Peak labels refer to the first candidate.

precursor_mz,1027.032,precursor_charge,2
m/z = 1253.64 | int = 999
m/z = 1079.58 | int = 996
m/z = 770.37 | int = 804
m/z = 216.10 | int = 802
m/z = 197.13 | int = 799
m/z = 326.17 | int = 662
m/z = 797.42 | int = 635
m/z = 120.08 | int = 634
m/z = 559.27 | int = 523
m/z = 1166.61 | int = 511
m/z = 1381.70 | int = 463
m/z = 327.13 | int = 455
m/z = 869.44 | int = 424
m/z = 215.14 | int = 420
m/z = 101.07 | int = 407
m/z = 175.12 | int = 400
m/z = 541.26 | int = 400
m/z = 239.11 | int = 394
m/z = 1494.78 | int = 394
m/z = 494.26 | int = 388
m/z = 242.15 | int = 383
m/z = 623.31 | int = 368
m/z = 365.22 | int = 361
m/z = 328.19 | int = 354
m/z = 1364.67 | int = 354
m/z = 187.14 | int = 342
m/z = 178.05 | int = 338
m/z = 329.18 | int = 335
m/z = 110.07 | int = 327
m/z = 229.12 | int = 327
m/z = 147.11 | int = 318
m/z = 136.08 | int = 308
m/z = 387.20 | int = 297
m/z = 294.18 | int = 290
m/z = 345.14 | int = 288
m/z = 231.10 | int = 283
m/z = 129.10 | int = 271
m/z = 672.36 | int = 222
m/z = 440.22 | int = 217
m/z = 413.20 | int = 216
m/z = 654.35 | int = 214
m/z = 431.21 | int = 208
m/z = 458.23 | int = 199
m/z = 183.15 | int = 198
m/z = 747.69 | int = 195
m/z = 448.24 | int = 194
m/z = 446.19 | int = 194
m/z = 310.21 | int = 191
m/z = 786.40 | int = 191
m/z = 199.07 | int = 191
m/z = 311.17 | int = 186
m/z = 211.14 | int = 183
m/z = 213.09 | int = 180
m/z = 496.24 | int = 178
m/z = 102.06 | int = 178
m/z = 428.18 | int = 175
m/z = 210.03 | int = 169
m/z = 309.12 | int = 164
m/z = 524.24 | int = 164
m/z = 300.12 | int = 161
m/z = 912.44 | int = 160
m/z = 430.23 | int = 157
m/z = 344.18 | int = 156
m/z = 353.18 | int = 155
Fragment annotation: 147.11 y1 +K; 294.18 y2 +F; 365.22 y3 +A; 494.26 y4 +E; 623.31 y5 +E; 770.37 y6 +F; 869.44 y7 +V; 1079.58 y9 +PI; 1166.61 y10 +S; 1253.64 y11 +S; 1381.70 y12 +Q; 1494.78 y13 +L; 215.14 b2 +LT; 344.18 b3 +E; 431.21 b4 +S; 559.27 b5 +Q; 672.36 b6 +L; 129.10 y1-H2O; 1364.67 y12-NH3; 197.13 b2-H2O; 326.17 b3-H2O; 413.20 b4-H2O; 541.26 b5-H2O; 654.35 b6-H2O; 187.14 a2; 183.15 internal-PI-CO; 211.14 internal-PI; 213.09 internal-TE-H2O; 216.10 internal-SQ; 231.10 internal-TE; 242.15 internal-QL; 310.21 internal-PIV; 311.17 internal-SQL-H2O; 327.13 internal-ESQ-H2O; 329.18 internal-SQL; 345.14 internal-ESQ; 446.19 internal-TESQ; 101.07 imm. Q; 102.06 imm. E; 120.08 imm. F
Rank 1: LTESQLQSSPIVFEEAFK (high)
Formula: C93H145N21O31
Monoisotopic mass: 2052.0415 Da
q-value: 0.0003
Order not shown by the fragments: L1-T2, P10-I11

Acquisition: The sample was taken from Macrostomum lignano. Experimental condition: strain: DV1; material: tail tissue; extract: deglycosylated. Protease used: trypsin. The instrument in this experiment was Q Exactive; ions were fragmented by HCD.